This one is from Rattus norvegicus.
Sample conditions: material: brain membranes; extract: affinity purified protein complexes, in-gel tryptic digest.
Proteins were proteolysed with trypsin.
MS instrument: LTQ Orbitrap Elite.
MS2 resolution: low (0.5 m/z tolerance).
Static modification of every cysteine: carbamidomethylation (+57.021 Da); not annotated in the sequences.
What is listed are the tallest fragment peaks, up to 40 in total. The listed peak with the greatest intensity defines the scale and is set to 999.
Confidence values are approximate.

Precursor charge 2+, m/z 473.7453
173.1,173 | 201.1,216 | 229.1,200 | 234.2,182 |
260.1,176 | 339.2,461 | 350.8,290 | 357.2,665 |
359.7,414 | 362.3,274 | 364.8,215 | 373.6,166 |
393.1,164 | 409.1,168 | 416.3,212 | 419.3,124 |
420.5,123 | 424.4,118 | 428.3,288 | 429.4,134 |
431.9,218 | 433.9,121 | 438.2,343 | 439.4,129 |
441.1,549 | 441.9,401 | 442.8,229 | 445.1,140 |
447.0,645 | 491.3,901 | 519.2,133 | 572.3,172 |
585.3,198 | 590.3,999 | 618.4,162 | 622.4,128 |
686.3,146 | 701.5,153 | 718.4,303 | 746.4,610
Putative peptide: T[+27.9949]VQVEQSK (confidence 0.50); [+27.9949]-TVQVEQSK (confidence 0.35)
Observed mass: 945.476 Da
Matched peaks (first sequence):
590.3 y5
491.3 y4
357.2 b3
339.2 b3-H2O
359.7 y6 2+
718.4 y6
362.3 y3
201.1 a2
229.1 b2
585.3 b5
234.2 y2